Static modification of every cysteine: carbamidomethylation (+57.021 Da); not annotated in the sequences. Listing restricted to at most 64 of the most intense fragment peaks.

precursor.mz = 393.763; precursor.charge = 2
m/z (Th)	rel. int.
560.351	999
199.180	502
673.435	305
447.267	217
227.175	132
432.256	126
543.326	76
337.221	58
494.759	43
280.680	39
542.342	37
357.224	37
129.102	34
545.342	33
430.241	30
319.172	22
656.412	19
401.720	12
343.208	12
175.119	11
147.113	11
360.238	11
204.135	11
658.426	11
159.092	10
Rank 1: LLLSRGK
P(correct): 99%
Chemical formula: C35H67N11O9
Measured neutral mass: 785.511 Da
Marked peaks: {"129.10": "y1-18", "147.11": "y1", "199.18": "a2", "204.14": "y2", "227.18": "b2", "280.68": "y5(2+)", "337.22": "y6(2+)", "343.21": "y3-17", "357.22": "int. LSR", "360.24": "y3", "430.24": "y4-17", "447.27": "y4", "542.34": "y5-18", "543.33": "y5-17", "560.35": "y5", "656.41": "y6-17", "673.44": "y6"}

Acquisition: The sample: run type: standard. Which fragmentation method? HCD. No biological sample was used; the peptides were synthesised.